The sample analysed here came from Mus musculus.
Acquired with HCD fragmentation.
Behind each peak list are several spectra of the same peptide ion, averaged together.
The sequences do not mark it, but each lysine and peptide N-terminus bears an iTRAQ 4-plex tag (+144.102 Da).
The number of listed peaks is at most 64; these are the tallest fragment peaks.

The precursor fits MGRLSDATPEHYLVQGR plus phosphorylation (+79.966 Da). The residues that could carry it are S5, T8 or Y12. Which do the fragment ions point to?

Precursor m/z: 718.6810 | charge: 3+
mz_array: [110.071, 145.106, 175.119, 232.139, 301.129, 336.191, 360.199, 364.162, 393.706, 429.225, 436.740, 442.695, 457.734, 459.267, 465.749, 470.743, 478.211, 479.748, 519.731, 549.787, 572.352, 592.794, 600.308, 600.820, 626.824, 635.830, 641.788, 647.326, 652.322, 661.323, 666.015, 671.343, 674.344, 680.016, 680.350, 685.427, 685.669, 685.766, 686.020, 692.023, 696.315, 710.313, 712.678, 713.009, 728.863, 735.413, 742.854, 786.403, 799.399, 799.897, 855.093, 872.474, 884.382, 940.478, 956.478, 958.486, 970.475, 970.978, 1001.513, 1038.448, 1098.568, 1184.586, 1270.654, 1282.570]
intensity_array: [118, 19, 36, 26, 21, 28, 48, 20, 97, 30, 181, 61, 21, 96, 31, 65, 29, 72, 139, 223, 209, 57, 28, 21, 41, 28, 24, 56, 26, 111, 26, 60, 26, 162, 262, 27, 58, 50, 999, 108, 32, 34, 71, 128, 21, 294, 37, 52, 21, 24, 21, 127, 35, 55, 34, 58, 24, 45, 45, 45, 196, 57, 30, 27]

Fits S5, not T8: b(6) 2+ at 442.695, b(6) at 884.382 and y(11) at 1270.654. A fit to y(9) 2+ at 549.787, y(6) at 735.413 and y(9) at 1098.568 is obtained with S5 and not with Y12. So it is S5: MGRLS(ph)DATPEHYLVQGR.

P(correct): 0.99
Peak identities:
- 686.020: precursor-H3PO4 3+
- 735.413: y(6)
- 549.787: y(9) 2+
- 572.352: y(5)
- 1098.568: y(9)
- 436.740: y(7) 2+
- 519.731: b(8)-H2O 2+
- 713.009: precursor-NH3 3+
- 872.474: y(7)
- 110.071: immonium H
- 661.323: b(11)-H3PO4 2+
- 393.706: b(6)-H3PO4 2+
- 459.267: y(4)
- 479.748: b(8)-H3PO4 2+
- 712.678: precursor-H2O 3+
- 442.695: b(6) 2+
- 958.486: b(8)-H3PO4
- 1184.586: b(10)-H3PO4
- 592.794: b(10)-H3PO4 2+
- 786.403: b(6)-H3PO4
- 360.199: y(3)
- 1001.513: y(8)
- 1038.448: b(8)-H2O
- 626.824: y(11)-H2O 2+
- 742.854: b(12)-H3PO4 2+
- 175.119: y(1)
- 884.382: b(6)
- 710.313: b(11) 2+
- 429.225: b(7)-H3PO4 2+
- 1270.654: y(11)
- 478.211: b(7) 2+
- 600.308: y(10) 2+
- 336.191: b(5)-H3PO4 2+
- 635.830: y(11) 2+
- 1282.570: b(10)
- 232.139: y(2)
- 799.897: b(13)-H3PO4 2+ M+1
- 641.788: b(10) 2+
- 301.129: internal-HY
- 799.399: b(13)-H3PO4 2+
- 600.820: y(10) 2+ M+1
- 364.162: internal-PEH
- 145.106: intact tag